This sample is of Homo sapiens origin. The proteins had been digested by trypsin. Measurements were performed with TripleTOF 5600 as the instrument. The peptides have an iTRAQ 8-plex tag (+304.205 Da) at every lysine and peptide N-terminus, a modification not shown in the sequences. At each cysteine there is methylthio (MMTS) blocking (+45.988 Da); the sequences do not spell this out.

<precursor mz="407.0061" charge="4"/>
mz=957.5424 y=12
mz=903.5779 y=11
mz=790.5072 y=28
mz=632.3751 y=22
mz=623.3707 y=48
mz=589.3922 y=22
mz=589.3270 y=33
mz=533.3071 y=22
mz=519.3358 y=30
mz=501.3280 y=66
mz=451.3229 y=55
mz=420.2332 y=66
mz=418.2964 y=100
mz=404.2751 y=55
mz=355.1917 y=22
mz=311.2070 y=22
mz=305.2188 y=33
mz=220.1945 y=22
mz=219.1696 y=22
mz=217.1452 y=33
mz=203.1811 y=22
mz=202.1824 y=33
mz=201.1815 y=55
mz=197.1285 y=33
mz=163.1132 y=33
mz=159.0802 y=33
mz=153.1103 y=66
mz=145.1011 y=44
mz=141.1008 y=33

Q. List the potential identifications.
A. LTLSALVDGK
Estimated confidence: almost certain, 99%
Next best: n/a

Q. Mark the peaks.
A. b1 at 418.2964; y1 at 451.3229; b2-H2O at 501.3280; b2 at 519.3358; y3 at 623.3707; b5 at 790.5072; b6 at 903.5779

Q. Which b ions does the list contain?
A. b1, b2, b5 and b6.

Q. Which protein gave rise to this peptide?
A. Non-selective voltage-gated ion channel VDAC2 (VDAC2, P45880), residues 268 to 277.